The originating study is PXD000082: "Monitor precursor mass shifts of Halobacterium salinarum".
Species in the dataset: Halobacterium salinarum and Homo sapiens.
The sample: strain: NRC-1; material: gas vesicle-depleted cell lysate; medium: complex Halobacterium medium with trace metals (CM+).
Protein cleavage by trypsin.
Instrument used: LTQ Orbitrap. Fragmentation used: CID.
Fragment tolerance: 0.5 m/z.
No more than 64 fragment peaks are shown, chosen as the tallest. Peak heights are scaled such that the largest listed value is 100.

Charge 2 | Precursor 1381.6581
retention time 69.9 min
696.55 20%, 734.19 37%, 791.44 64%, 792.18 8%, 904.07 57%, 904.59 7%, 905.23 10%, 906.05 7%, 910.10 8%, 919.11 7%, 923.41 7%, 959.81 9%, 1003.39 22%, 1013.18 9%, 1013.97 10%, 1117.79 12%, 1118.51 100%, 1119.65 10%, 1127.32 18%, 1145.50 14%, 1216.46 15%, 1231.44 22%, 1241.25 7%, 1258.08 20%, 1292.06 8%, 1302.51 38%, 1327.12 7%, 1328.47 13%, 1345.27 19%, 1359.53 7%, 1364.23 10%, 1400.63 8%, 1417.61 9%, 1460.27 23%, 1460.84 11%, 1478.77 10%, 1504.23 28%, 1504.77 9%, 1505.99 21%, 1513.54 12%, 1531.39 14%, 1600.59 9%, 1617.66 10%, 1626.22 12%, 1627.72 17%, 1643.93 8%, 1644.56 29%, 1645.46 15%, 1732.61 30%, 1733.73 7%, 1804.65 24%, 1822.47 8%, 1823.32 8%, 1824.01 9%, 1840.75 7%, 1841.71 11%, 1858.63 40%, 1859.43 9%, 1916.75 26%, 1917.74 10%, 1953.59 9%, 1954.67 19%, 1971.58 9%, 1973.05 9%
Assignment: MNTISGELLADLSDAIDVLGDDDDVR
Reliability: 99%
Modified residues: none
Chemical formula: C114H188N30O47S
Protein match: enoyl-CoA hydratase (hbd2, Q9HQ61)
Residues: 424-449
Protein's organism: Halobacterium salinarum
Stretches of unproven order: M1-L8, L9-A10, D21-R26
Peak identities: y6 734.19, y7 791.44, y8 904.07, y9 1003.39, y10 1118.51, y11 1231.44, y12 1302.51, y13 1417.61, y14 1504.77, y15 1617.66, y16 1732.61, y18 1916.75, b11 1145.50, b15 1531.39, b16 1644.56, b18 1858.63, y13-NH3 1400.63, y15-NH3 1600.59, b10-NH3 1013.18, b11-H2O 1127.32, b12-NH3 1241.25, b13-NH3 1328.47, b15-H2O 1513.54, b16-NH3 1627.72, b18-H2O 1840.75, b18-NH3 1841.71, b19-NH3 1954.67, y10 M+1 1119.65, b16 M+1 1645.46, y16 M+1 1733.73, b18 M+1 1859.43, y18 M+1 1917.74